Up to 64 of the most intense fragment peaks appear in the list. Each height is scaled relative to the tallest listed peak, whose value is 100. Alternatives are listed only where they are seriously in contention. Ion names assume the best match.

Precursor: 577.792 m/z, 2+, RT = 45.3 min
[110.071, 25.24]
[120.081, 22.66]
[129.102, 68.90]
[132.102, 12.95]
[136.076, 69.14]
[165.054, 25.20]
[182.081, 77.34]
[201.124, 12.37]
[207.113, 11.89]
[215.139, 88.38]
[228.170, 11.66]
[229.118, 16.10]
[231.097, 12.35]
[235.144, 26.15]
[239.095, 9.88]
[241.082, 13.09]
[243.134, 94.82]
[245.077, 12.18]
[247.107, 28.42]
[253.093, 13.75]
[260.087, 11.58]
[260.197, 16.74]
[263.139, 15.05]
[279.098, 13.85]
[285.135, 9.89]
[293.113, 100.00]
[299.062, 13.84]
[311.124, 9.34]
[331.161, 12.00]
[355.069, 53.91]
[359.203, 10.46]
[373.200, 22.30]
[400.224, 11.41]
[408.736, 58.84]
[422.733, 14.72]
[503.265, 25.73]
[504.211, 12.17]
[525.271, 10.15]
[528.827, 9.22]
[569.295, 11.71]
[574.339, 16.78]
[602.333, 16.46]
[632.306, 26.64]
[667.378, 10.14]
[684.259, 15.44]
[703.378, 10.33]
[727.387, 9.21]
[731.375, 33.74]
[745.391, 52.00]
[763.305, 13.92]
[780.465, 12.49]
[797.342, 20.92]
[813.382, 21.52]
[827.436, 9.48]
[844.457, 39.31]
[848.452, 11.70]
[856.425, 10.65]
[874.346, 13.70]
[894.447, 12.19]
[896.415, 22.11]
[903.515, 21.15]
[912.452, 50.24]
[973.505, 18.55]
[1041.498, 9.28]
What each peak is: 182.081 (y1); 311.124 (y2); 813.382 (y6); 912.452 (y7); 1041.498 (y8); 243.134 (b2); 745.391 (b6); 373.200 (b6²⁺); 844.457 (b7); 422.733 (b7²⁺); 973.505 (b8); 293.113 (y2-H2O); 848.452 (y7-CH4SO); 894.447 (y7-H2O); 727.387 (b6-H2O); 780.465 (b7-CH4SO); 827.436 (b7-NH3); 215.139 (a2); 201.124 (internal EV-CO); 228.170 (internal VK); 229.118 (internal EV); 503.265 (internal VKM[Oxidation]Q); 504.211 (internal M[Oxidation]QVE); 136.076 (Y immonium)
Call: LEVKM[Oxidation]QVEY (prob. 99%)
Modifications: oxidation on M5 | Chemical formula: C51H83N11O17S | Theoretical neutral mass: 1153.5689 Da | Explained intensity: 51% | Protein match: Integrator complex subunit 11 (INTS11, Q5TA45) | Neutral mass: 1153.569 Da

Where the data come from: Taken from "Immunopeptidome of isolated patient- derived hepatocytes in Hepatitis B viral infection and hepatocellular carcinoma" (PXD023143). Sample origin: Homo sapiens. Conditions of this sample: extract: HLA-I bound peptides (immunoprecipitation). There was no protease digestion in this experiment. Acquisition details: instrument Orbitrap Fusion Lumos, fragmentation HCD.